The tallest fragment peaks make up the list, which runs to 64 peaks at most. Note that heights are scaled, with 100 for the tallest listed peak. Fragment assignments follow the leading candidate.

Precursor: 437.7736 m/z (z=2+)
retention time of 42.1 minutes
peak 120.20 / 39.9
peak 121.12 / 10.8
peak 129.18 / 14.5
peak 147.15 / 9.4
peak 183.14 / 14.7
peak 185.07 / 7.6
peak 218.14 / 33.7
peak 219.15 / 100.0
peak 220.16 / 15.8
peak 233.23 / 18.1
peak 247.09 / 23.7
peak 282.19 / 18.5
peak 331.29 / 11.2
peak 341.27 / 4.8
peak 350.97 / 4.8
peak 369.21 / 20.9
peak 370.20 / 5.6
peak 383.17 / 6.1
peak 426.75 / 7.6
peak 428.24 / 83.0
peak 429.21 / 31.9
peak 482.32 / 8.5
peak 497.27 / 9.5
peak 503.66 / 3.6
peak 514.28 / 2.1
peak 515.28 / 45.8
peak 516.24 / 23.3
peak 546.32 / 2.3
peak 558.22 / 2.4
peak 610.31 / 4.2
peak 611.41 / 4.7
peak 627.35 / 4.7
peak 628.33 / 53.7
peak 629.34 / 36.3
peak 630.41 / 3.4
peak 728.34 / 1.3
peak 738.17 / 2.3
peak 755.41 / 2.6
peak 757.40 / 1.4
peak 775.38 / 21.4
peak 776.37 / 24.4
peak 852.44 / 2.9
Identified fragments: y1 = 147.15, y2 = 218.14, y3 = 331.29, y4 = 428.24, y5 = 515.28, y6 = 628.33, y7 = 775.38, b2 = 247.09, b7 = 728.34, y5-H2O = 497.27, y6-H2O = 610.31, y6-NH3 = 611.41, y7-H2O = 757.40, a2 = 219.15, imm(F) = 120.20
Match: VFISPLAK
Confidence in the match: 0.99
Modified residues: none
Molecular formula: C43H71N9O10
Precursor mass error: +0.3 ppm
Explained intensity: 60%
Bond coverage: 7 of 7
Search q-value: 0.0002

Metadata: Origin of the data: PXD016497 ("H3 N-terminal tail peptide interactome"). The sample was obtained from Xenopus laevis. Conditions of this sample: material: egg extract; extract: biotinylated H3.3 N-terminal tail peptide pull-down, streptavidin beads. Proteins were proteolysed with trypsin. Measured on Orbitrap Fusion (HCD). Fragment m/z values are accurate only to about 0.5.